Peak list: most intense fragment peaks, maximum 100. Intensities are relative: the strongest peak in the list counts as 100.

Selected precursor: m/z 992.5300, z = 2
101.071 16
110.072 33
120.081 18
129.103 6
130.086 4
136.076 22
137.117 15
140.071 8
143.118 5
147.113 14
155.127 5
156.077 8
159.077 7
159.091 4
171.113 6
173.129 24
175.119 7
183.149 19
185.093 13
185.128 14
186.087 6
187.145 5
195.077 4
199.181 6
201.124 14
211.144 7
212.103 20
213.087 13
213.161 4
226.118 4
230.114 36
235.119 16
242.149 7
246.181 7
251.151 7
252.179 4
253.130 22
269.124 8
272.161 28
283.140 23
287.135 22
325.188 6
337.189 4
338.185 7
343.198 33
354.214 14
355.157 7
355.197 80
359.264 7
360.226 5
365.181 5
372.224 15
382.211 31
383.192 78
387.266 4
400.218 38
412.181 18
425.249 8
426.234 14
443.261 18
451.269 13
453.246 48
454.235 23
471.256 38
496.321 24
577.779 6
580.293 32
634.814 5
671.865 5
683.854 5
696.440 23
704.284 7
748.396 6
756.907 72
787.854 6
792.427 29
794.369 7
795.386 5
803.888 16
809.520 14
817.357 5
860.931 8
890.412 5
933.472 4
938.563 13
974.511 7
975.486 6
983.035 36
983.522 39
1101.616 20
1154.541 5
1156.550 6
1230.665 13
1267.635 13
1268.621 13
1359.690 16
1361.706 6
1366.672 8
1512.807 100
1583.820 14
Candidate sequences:
1. QTGLAPGQEYEISLHIVK isolated at M+1, 90%
Molecular formula: C89H143N23O28
Calculated monoisotopic mass: 1982.0473 Da
Intensity explained: 71%
Cleavages seen: 13 of 17
From protein: Tenascin (TNC, P24821)
Residues: 770-787
Measured neutral mass: 1983.045 Da (M+1 peak)
Order not fixed by the main ion series: Q1-T2, P6-Q8, S13-L14
Ions assigned:
m/z 147.113: y1
m/z 246.181: y2
m/z 359.264: y3
m/z 496.321: y4
m/z 696.440: y6
m/z 809.520: y7
m/z 938.563: y8
m/z 1101.616: y9
m/z 1230.665: y10
m/z 1512.807: y13
m/z 756.907: y13²⁺
m/z 1583.820: y14
m/z 792.427: y14²⁺
m/z 230.114: b2
m/z 287.135: b3
m/z 400.218: b4
m/z 471.256: b5
m/z 129.103: y1-H2O
m/z 130.086: y1-NH3
m/z 748.396: y13-NH3²⁺
m/z 212.103: b2-H2O
m/z 213.087: b2-NH3
m/z 269.124: b3-H2O
m/z 382.211: b4-H2O
m/z 383.192: b4-NH3
m/z 453.246: b5-H2O
m/z 454.235: b5-NH3
m/z 803.888: b15-H2O²⁺
m/z 860.931: b16-NH3²⁺
m/z 101.071: a1
m/z 372.224: a4
m/z 443.261: a5
m/z 983.035: prec-H2O²⁺
m/z 983.522: prec-NH3²⁺
m/z 143.118: int(GL-CO)
m/z 159.077: int(TG)
m/z 171.113: int(GL)
m/z 173.129: int(IS-CO)
m/z 185.128: int(LA)
m/z 186.087: int(GQ)
m/z 201.124: int(IS)
m/z 213.161: int(IV)
m/z 226.118: int(APG)
m/z 242.149: int(GLA)
m/z 251.151: int(LH)
m/z 272.161: int(TGL)
m/z 283.140: int(PGQ)
m/z 343.198: int(TGLA)
m/z 412.181: int(PGQE)
m/z 451.269: int(ISLH)
m/z 704.284: int(PGQEYE)
m/z 110.072: imm. H
m/z 136.076: imm. Y

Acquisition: Sampled organism(s): Homo sapiens. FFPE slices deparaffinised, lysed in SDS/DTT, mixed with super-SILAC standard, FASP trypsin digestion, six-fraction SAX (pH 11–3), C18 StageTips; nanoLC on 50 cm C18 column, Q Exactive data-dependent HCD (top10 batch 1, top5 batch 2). Sample details: material: formalin-fixed paraffin-embedded tumor tissue; clinical group: diffuse large B-cell lymphoma; mixed: patient tumor and super-SILAC cell line standard; extract: tryptic peptides, strong anion exchange fractionation. Protease for the digest: trypsin. Fragmentation used: HCD.